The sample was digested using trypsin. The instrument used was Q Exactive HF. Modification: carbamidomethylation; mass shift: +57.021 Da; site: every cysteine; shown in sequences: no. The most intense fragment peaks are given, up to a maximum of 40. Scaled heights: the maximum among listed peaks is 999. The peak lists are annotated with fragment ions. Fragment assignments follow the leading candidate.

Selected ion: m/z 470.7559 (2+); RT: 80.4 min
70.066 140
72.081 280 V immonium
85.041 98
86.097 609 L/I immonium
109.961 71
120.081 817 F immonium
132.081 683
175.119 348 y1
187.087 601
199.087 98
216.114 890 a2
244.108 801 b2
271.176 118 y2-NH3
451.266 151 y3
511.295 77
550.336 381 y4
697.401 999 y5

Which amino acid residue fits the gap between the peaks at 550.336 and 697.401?
The observed gap, 147.065, agrees with the residue mass of phenylalanine (F), 147.068.

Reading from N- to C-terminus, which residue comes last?
Residue: arginine (R).

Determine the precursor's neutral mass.
Multiplying (m/z − 1.00728) by 2 gives a neutral mass of 939.497 Da.

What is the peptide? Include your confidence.
GWFVYLR (confidence 99%)

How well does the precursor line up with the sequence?
By calculation the m/z is 470.7556, which means an error of +0.6 ppm.